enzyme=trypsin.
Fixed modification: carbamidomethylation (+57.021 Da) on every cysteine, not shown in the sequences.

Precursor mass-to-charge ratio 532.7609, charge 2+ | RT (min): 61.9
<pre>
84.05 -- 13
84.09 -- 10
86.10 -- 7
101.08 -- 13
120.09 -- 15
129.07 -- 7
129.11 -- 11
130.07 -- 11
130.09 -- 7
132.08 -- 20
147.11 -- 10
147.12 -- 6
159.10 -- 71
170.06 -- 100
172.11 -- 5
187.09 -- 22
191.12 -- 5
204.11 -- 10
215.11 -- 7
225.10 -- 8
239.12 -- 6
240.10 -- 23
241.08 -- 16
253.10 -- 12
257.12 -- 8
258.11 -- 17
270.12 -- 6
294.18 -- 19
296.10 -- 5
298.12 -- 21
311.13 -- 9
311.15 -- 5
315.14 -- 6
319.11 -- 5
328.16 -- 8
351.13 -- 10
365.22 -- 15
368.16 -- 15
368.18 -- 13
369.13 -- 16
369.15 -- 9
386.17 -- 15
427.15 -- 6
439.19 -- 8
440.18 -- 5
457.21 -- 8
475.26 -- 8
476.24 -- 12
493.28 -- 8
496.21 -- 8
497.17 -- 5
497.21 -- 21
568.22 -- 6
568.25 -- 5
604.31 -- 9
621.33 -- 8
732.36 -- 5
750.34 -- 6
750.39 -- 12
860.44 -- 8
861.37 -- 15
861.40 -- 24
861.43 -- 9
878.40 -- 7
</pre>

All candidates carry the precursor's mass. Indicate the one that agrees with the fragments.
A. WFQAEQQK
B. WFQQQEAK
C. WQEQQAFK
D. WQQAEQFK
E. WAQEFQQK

C fits best.

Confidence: 99%
Annotation: [(130.09, "y1-NH3"), (147.11, "y1"), (294.18, "y2"), (298.12, "b2-NH3"), (315.14, "b2"), (365.22, "y3"), (476.24, "y4-NH3"), (493.28, "y4"), (604.31, "y5-NH3"), (621.33, "y5"), (732.36, "y6-H2O"), (750.39, "y6"), (861.40, "y7-NH3")]